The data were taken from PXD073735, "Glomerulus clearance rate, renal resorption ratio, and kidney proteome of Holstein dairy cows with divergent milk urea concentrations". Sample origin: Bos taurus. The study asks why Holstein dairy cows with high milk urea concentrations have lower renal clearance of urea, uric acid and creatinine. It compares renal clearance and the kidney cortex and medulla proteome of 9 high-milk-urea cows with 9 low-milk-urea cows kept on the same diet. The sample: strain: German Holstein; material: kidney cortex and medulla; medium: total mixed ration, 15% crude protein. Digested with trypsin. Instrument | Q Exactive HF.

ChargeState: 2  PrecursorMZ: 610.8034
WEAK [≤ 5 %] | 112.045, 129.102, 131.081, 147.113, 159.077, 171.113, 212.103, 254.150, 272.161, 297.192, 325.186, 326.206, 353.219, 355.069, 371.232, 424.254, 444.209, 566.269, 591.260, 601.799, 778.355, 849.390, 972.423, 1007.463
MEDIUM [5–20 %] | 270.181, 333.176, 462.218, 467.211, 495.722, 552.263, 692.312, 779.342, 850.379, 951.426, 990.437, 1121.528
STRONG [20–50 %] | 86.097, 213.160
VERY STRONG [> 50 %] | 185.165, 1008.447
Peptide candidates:
  VLGTASTEEGQ[Deamidated]K, 98%
Modified residues: deamidation on Q11; Formula: C50H85N13O22; Mass error: -0.8 ppm; Matched intensity: 93%; Bonds covered: 10 of 11; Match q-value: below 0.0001; Source protein: Zeta-crystallin (CRYZ, O97764); Position in protein: 176-187
Fragment assignments: 86.097 is Imm-L/I; 129.102 is y1-18; 131.081 is GT-28 internal; 147.113 is y1; 159.077 is GT internal; 171.113 is LG internal; 185.165 is a2; 213.160 is b2; 254.150 is LGT-18 internal; 270.181 is b3; 272.161 is LGT internal; 333.176 is y3; 353.219 is b4-18; 371.232 is b4; 424.254 is b5-18; 444.209 is y4-18; 462.218 is y4; 467.211 is y9-18^2; 495.722 is y10-18^2; 552.263 is y11-18^2; 591.260 is y5; 601.799 is precursor-18^2; 692.312 is y6; 779.342 is y7; 850.379 is y8; 951.426 is y9; 990.437 is y10-18; 1008.447 is y10; 1121.528 is y11